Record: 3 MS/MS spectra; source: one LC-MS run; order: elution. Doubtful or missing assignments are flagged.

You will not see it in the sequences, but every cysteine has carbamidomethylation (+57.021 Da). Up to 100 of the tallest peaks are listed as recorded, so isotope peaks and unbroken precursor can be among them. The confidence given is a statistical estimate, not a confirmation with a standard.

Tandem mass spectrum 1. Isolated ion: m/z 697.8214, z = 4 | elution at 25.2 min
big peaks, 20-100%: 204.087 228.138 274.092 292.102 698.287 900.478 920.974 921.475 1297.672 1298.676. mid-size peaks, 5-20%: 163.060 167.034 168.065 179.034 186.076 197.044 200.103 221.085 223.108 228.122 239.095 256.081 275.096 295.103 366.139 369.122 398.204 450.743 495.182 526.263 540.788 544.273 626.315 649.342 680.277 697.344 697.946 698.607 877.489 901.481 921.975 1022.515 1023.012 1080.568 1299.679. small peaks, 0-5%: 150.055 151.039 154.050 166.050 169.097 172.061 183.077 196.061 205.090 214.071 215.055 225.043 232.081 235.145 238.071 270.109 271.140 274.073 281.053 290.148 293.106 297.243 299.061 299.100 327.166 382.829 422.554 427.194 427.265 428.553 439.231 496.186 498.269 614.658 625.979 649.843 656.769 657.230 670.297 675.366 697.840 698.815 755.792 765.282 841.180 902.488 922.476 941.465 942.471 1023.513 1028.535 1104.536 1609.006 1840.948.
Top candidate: no reliable match

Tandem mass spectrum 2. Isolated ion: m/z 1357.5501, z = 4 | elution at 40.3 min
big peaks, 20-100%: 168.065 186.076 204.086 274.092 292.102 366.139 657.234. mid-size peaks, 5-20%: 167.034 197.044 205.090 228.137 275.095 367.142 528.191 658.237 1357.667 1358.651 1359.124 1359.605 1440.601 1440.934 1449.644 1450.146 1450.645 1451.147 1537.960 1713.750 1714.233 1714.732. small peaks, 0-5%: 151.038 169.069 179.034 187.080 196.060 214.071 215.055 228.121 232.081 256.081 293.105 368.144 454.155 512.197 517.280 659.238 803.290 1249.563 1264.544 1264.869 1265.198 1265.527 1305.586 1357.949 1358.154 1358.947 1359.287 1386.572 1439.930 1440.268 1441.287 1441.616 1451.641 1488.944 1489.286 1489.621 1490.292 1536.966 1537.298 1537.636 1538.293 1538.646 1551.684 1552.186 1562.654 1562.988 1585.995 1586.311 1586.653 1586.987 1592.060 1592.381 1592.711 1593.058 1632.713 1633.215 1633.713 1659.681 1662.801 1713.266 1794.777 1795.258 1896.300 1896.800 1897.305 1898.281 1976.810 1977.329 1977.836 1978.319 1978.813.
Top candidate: ELPGVCNETMMALWEECKPCLK plus an N-glycan near 2732 Da; its composition is open [probable, 90%]
Peak assignments: 168.065 (ox HexNAc-2H2O); 169.069 (ox HexNAc-2H2O 13C); 186.076 (ox HexNAc-H2O); 187.080 (ox HexNAc-H2O 13C); 204.086 (ox HexNAc); 205.090 (ox HexNAc 13C); 274.092 (ox NeuAc-H2O); 275.095 (ox NeuAc-H2O 13C); 292.102 (ox NeuAc); 293.105 (ox NeuAc 13C); 366.139 (ox HexHexNAc); 367.142 (ox HexHexNAc 13C); 368.144 (ox HexHexNAc 13C2); 517.280 (y4); 528.191 (ox Hex2HexNAc); 657.234 (ox HexHexNAcNeuAc); 658.237 (ox HexHexNAcNeuAc 13C); 659.238 (ox HexHexNAcNeuAc 13C2); 1249.563 (y9); 1449.644 (Y1²⁺); 1450.146 (Y1²⁺ 13C); 1450.645 (Y1²⁺ 13C2); 1451.147 (Y1²⁺ 13C3)

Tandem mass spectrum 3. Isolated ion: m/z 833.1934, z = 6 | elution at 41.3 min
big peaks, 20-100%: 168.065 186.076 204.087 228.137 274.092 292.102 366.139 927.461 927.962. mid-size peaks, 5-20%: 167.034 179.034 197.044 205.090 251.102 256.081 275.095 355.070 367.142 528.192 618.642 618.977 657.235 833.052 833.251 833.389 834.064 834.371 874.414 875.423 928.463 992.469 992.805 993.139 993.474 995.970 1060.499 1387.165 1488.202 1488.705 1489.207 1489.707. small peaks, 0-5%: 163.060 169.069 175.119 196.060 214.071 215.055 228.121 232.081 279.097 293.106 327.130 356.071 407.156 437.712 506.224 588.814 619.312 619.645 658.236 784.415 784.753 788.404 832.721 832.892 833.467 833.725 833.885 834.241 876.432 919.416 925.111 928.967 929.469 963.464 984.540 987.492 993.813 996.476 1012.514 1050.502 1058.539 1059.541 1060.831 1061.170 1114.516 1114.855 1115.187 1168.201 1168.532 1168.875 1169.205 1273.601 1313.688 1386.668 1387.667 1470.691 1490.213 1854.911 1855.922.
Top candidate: NISDGFDGIPDNVDAALALPAHSYSGR, glycosylated (about 2222 Da of glycan, composition uncertain) [probable, 90%]
Peak assignments: 168.065 (ox HexNAc-2H2O); 169.069 (ox HexNAc-2H2O 13C); 175.119 (y1); 186.076 (ox HexNAc-H2O); 204.087 (ox HexNAc); 205.090 (ox HexNAc 13C); 228.137 (b2); 251.102 (int SY); 274.092 (ox NeuAc-H2O); 275.095 (ox NeuAc-H2O 13C); 292.102 (ox NeuAc); 293.106 (ox NeuAc 13C); 327.130 (int PDN); 366.139 (ox HexHexNAc); 367.142 (ox HexHexNAc 13C); 407.156 (int SDGF); 437.712 (y8²⁺); 528.192 (ox Hex2HexNAc); 618.642 (y18³⁺); 618.977 (y18³⁺ 13C); 619.312 (y18³⁺ 13C2); 619.645 (y18³⁺ 13C3); 657.235 (ox HexHexNAcNeuAc); 658.236 (ox HexHexNAcNeuAc 13C); 874.414 (y8); 875.423 (y8 13C); 876.432 (y8 13C2); 919.416 (b9); 927.461 (y18²⁺); 927.962 (y18²⁺ 13C); 928.463 (y18²⁺ 13C2); 928.967 (y18²⁺ 13C3); 987.492 (y9); 992.469 (Y1³⁺); 992.805 (Y1³⁺ 13C); 993.139 (Y1³⁺ 13C2); 993.474 (Y1³⁺ 13C3); 1012.514 (y20²⁺); 1058.539 (y10); 1059.541 (y10 13C); 1168.201 (Y4³⁺); 1168.532 (Y4³⁺ 13C); 1168.875 (Y4³⁺ 13C2); 1169.205 (Y4³⁺ 13C3); 1313.688 (y13); 1386.668 (Y0²⁺); 1387.165 (Y0²⁺ 13C); 1387.667 (Y0²⁺ 13C2); 1488.202 (Y1²⁺); 1488.705 (Y1²⁺ 13C); 1489.207 (Y1²⁺ 13C2); 1489.707 (Y1²⁺ 13C3)

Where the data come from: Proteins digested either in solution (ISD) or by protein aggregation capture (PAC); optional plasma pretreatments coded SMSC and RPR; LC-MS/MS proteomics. Digest: trypsin. Method used for fragmentation: HCD.